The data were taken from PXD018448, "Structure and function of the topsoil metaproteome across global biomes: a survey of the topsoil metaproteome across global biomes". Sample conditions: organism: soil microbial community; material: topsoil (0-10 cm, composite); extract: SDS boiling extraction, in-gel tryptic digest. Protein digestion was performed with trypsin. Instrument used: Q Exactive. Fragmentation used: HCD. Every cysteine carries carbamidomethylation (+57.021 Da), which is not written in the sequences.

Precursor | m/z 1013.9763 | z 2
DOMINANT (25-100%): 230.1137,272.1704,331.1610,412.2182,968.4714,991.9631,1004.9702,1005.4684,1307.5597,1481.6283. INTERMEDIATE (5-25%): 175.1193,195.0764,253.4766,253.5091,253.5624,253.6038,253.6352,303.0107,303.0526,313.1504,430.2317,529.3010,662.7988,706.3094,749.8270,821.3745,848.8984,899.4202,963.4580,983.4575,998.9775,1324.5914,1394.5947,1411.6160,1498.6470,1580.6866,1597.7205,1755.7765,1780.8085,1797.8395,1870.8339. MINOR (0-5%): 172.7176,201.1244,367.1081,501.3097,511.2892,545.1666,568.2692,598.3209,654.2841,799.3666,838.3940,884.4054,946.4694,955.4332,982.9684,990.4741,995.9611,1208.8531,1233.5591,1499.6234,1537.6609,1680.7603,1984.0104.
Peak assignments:
y1: 175.12
int(TV): 201.12
b2: 230.11
y2: 272.17
b3-H2O: 313.15
b3: 331.16
b4-H2O: 412.22
b4: 430.23
b5-H2O: 511.29
b5: 529.30
b6-H2O: 598.32
y10-NH3(2+): 654.28
y10(2+): 662.80
y11(2+): 706.31
y12(2+): 749.83
y13(2+): 799.37
y6-NH3: 821.37
y6: 838.39
y14(2+): 848.90
y15(2+): 899.42
y16(2+): 963.46
precursor-H2O(2+): 1004.97
precursor-NH3(2+): 1005.47
y10-NH3: 1307.56
y10: 1324.59
y11-NH3: 1394.59
y11: 1411.62
y12-NH3: 1481.63
y12: 1498.65
y13-NH3: 1580.69
y13: 1597.72
b15: 1755.78
y15-NH3: 1780.81
y15: 1797.84
ID: TQTVVSSPCQTSCYRPR - 99%
PTMs: only the fixed ones
Monoisotopic mass: 2025.9360 Da
Error: +1.0 ppm
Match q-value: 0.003
Order taken from the database: P8-T11, S12-R15